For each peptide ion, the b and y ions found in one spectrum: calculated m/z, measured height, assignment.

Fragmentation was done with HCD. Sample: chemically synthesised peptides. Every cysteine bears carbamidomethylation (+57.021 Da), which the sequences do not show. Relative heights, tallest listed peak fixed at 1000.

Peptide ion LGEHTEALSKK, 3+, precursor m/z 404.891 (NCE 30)
913.510/56 <y8>
776.451/236 <y7>
738.342/198 <b7>
675.404/111 <y6>
667.305/15 <b6>
550.291/1000 <y10²⁺>
546.361/134 <y5>
538.262/9 <b5>
521.780/45 <y9²⁺>
475.324/87 <y4>
457.259/380 <y8²⁺>
437.214/41 <b4>
362.240/188 <y3>
275.208/89 <y2>
273.684/12 <y5²⁺>
238.166/11 <y4²⁺>
171.113/54 <b2>
147.113/250 <y1>

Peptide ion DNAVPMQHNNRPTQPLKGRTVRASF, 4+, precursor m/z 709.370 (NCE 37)
869.135/55 <y23³⁺>
845.456/73 <y22³⁺>
812.433/1000 <y21³⁺>
780.082/79 <y20³⁺>
779.447/50 <y14²⁺>
736.402/85 <y19³⁺>
693.715/58 <y18³⁺>
680.373/14 <y6>
648.029/17 <y17³⁺>
616.367/28 <y11²⁺>
447.251/16 <y8²⁺>
400.183/17 <b4>
301.114/378 <b3>
230.077/518 <b2>
166.086/21 <y1>

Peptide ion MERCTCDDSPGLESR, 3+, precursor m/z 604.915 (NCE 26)
1309.461/6 <b11>
1155.386/279 <b9>
1135.468/7 <y10>
1068.354/117 <b8>
975.438/58 <y9>
953.327/52 <b7>
860.411/72 <y8>
841.349/48 <y14²⁺>
838.300/44 <b6>
776.828/52 <y13²⁺>
776.297/8 <b13²⁺>
745.384/163 <y7>
711.776/11 <b12²⁺>
698.777/4 <y12²⁺>
678.270/75 <b5>
658.352/1000 <y6>
655.234/25 <b11²⁺>
626.723/32 <b10²⁺>
618.762/3 <y11²⁺>
578.197/342 <b9²⁺>
577.222/21 <b4>
568.238/14 <y10²⁺>
561.299/312 <y5>
534.681/297 <b8²⁺>
504.278/67 <y4>
488.223/3 <y9²⁺>
477.167/130 <b7²⁺>
419.654/44 <b6²⁺>
417.191/27 <b3>
391.194/101 <y3>
373.196/114 <y7²⁺>
339.639/12 <b5²⁺>
329.680/994 <y6²⁺>
262.151/86 <y2>
261.090/48 <b2>
252.642/5 <y4²⁺>
175.119/15 <y1>

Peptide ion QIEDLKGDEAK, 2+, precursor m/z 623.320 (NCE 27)
1117.573/84 <y10>
1099.527/84 <b10>
1028.490/140 <b9>
1004.490/1000 <y9>
899.447/65 <b8>
875.447/313 <y8>
760.420/344 <y7>
647.336/381 <y6>
599.304/73 <b5>
559.290/216 <y10²⁺>
550.267/40 <b10²⁺>
519.241/531 <y5>
502.748/199 <y9²⁺>
486.219/80 <b4>
462.219/45 <y4>
438.227/119 <y8²⁺>
380.714/200 <y7²⁺>
371.193/80 <b3>
347.193/200 <y3>
242.150/317 <b2>
218.150/687 <y2>
147.113/314 <y1>

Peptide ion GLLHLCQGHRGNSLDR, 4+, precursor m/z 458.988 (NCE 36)
775.374/74 <y13²⁺>
706.844/1000 <y12²⁺>
694.370/17 <b6>
661.326/219 <y6>
650.302/676 <y11²⁺>
604.305/21 <y5>
570.287/194 <y10²⁺>
554.946/23 <y14³⁺>
534.340/36 <b5>
517.252/457 <y13³⁺>
506.258/449 <y9²⁺>
490.262/51 <y4>
477.747/180 <y8²⁺>
421.256/77 <b4>
409.217/70 <y7²⁺>
403.230/70 <y3>
337.841/13 <y9³⁺>
318.834/24 <y8³⁺>
290.146/145 <y2>
175.119/612 <y1>
171.113/125 <b2>

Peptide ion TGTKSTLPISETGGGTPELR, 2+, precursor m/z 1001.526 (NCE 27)
1614.833/173 <y16>
1527.801/108 <y15>
1488.754/43 <b16>
1426.754/138 <y14>
1313.670/1000 <y13>
1103.533/86 <y11>
1016.501/41 <y10>
899.520/71 <b9>
887.458/93 <y9>
871.968/80 <y17²⁺>
786.410/48 <y8>
689.383/586 <b7>
672.367/37 <y6>
576.299/90 <b6>
514.298/67 <y4>
475.251/86 <b5>
388.219/33 <b4>
288.203/60 <y2>
175.119/41 <y1>

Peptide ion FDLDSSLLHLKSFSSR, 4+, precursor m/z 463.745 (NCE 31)
1074.605/26 <y9>
961.521/138 <y8>
824.462/176 <y7>
738.894/1000 <y13²⁺>
711.378/190 <y6>
681.380/612 <y12²⁺>
637.864/311 <y11²⁺>
594.348/191 <y10²⁺>
583.283/205 <y5>
537.806/273 <y9²⁺>
530.626/30 <y14³⁺>
496.251/57 <y4>
492.932/34 <y13³⁺>
481.264/395 <y8²⁺>
454.589/82 <y12³⁺>
412.735/57 <y7²⁺>
358.873/21 <y9³⁺>
356.193/26 <y6²⁺>
349.183/83 <y3>
321.179/32 <y8³⁺>
263.103/245 <b2>
175.119/35 <y1>

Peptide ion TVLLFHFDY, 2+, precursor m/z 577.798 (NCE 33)
1053.540/33 <y8>
973.514/42 <b8>
954.472/1000 <y7>
841.388/360 <y6>
728.304/473 <y5>
581.235/642 <y4>
444.177/59 <y3>
314.207/226 <b3>
297.108/37 <y2>
201.123/991 <b2>
182.081/127 <y1>

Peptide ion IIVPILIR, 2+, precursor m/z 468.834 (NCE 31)
823.576/68 <y7>
710.492/510 <y6>
611.424/1000 <y5>
536.381/3 <b5>
514.371/62 <y4>
423.297/6 <b4>
401.287/62 <y3>
355.750/55 <y6²⁺>
326.244/37 <b3>
306.216/271 <y5²⁺>
288.203/12 <y2>
227.175/556 <b2>
175.119/37 <y1>

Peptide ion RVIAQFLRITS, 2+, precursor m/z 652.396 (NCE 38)
1147.683/412 <y10>
1048.615/550 <y9>
935.531/452 <y8>
864.494/169 <y7>
828.509/357 <b7>
736.435/127 <y6>
715.425/718 <b6>
599.875/410 <b10²⁺>
589.367/106 <y5>
568.357/723 <b5>
549.351/101 <b9²⁺>
492.809/1000 <b8²⁺>
476.283/101 <y4>
440.298/193 <b4>
414.758/66 <b7²⁺>
369.261/157 <b3>
358.216/122 <b6²⁺>
284.682/102 <b5²⁺>
256.177/120 <b2>
207.098/306 <y2>
106.050/42 <y1>

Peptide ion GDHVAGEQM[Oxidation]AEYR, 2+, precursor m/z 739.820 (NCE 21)
1169.526/210 <y10>
1141.458/99 <b11>
1070.457/1000 <y9>
999.420/676 <y8>
942.399/149 <y7>
813.356/162 <y6>
666.284/184 <b7>
653.796/582 <y11²⁺>
538.262/108 <y4>
537.242/79 <b6>
480.220/630 <b5>
467.225/70 <y3>
409.183/894 <b4>
338.182/242 <y2>
310.115/480 <b3>
175.119/63 <y1>

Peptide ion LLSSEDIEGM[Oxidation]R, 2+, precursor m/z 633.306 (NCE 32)
1152.520/69 <y10>
1039.436/1000 <y9>
952.404/250 <y8>
865.372/169 <y7>
736.329/270 <y6>
645.309/34 <b6>
621.302/198 <y5>
576.764/17 <y10²⁺>
530.282/15 <b5>
520.222/17 <y9²⁺>
508.218/274 <y4>
476.706/16 <y8²⁺>
433.190/7 <y7²⁺>
401.239/6 <b4>
379.176/226 <y3>
322.154/13 <y2>
314.207/105 <b3>
227.175/589 <b2>
175.119/74 <y1>

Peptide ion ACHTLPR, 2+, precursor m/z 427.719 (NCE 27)
623.362/576 <y5>
486.303/520 <y4>
392.200/313 <y6²⁺>
385.256/157 <y3>
369.134/71 <b3>
312.185/1000 <y5²⁺>
272.172/181 <y2>
232.075/60 <b2>
175.119/73 <y1>